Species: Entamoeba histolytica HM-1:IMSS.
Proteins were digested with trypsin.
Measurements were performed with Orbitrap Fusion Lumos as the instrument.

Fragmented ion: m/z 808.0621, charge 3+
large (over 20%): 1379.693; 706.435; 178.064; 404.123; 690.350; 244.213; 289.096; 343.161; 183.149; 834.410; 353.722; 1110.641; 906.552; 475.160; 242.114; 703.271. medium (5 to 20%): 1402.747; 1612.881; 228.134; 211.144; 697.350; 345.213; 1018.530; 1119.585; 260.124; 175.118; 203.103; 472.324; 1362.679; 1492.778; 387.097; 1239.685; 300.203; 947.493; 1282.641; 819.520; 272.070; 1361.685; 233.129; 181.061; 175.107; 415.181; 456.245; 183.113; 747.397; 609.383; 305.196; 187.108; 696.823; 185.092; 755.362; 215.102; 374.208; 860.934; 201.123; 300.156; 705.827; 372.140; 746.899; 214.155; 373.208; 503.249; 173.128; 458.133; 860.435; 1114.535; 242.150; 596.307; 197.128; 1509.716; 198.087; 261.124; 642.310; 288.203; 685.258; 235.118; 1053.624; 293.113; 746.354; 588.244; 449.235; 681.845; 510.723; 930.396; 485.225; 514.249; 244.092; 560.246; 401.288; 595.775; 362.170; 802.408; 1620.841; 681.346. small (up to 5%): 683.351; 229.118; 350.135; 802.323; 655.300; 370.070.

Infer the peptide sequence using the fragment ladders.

Given a precursor m/z of 808.0621 and a charge of 3+, the neutral mass equals 2421.164 Da.

We read the y series from the C-terminus, starting from water plus a proton (19.018):
y(n) 449.235: +430.217 = unidentified residues
y(n) 596.307: +147.072 = F
y(n) 697.350: +101.043 = T
y(n) 834.410: +137.060 = H
y(n) 947.493: +113.083 = L/I
y(n) 1018.530: +71.037 = A
y(n) 1119.585: +101.055 = T
y(n) 1282.641: +163.056 = Y
y(n) 1379.693: +97.052 = P
y(n) 1492.778: +113.085 = L/I
y(n) 1620.841: +128.063 = Q
Beyond the last y ion, up to the whole peptide (MH+): 801.33 = unidentified residues

Series: b; read from: N-terminus; start: a proton (1.007):
b2 289.096: +288.089 = possibly C(+57.02) + Q (order not shown)
b3 404.123: +115.027 = D
b4 475.160: +71.037 = A
b5 588.244: +113.084 = L/I
b6 703.271: +115.027 = D
b8 930.396: +227.125 = possibly A + R, or L/I + N, or Q + V (order not shown)

Across the two ladders, b 703.271 to the complement of y 1620.841: 99.07 = V

That gives [288.089]DALDVQLPYTALHTF[430.217]; these steps do not settle the rest. L stands for leucine or isoleucine, which have the same mass.

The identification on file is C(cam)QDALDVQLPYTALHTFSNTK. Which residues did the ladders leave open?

288.089 = C(cam)Q (calculated 288.089)
430.217 = SNTK (calculated 430.218)
Total: 2421.163 Da calculated, 2421.164 Da from the precursor.

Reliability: very high, 99%
Peak assignments:
- y12, 1379.69
- b3, 404.12
- y12(2+), 690.35
- b2, 289.10
- int. DVQ, 343.16
- y7, 834.41
- b4, 475.16
- b6, 703.27
- y6, 697.35
- y9, 1018.53
- y10, 1119.59
- y12-NH3, 1362.68
- y13, 1492.78
- b3-NH3, 387.10
- y8, 947.49
- y11, 1282.64
- b2-NH3, 272.07
- y12-H2O, 1361.69
- int. DALD, 415.18
- int. LDVQ, 456.25
- y13(2+) iso1, 747.40
- int. LPY, 374.21
- int. DAL, 300.16
- y13(2+), 746.90
- b4-NH3, 458.13
- y5, 596.31
- b6-H2O, 685.26
- b5, 588.24
- y4, 449.24
- y12-H2O(2+) iso1, 681.85
- b8, 930.40
- a5, 560.25
- int. PYT, 362.17
- y14-NH3(2+), 802.41
- y14, 1620.84
- y12-H2O(2+), 681.35
- int. PYTALH, 683.35